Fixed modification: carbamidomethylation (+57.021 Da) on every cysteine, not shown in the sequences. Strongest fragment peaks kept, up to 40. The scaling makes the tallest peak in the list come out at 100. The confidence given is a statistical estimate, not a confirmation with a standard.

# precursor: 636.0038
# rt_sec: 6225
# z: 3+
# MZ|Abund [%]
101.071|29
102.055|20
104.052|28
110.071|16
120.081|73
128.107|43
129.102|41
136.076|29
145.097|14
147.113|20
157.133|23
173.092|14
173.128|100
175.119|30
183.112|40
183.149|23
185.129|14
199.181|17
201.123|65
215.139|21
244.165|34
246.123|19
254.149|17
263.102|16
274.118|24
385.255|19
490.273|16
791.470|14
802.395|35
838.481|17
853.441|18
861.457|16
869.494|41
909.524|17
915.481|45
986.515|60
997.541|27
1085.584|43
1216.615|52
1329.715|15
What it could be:
- VTAGTFIMVALDEEGKPK, probability 0.99
Modified residues: none
Theoretical neutral mass: 1904.9918 Da
Mass error: -1.1 ppm
Bonds covered: 9 of 17
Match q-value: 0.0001
Neutral mass: 1904.990 Da
Order not fixed by the main ion series: V1-T2, A3-F6, D12-K16
Explained peaks: y1 147.113, y2 244.165, y7 802.395, y8 915.481, y9 986.515, y10 1085.584, y11 1216.615, y12 1329.715, y16(2+) 853.441, b2 201.123, y1-H2O 129.102, b2-H2O 183.112, b3-H2O 254.149, a2 173.128, internal TA-CO 145.097, internal AL-CO 157.133, internal TA 173.092, internal AL 185.129, Imm-E 102.055, Imm-M 104.052, Imm-F 120.081

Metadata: The digest was prepared with trypsin. Spectra were acquired by HCD fragmentation; the instrument was Orbitrap Exploris 480.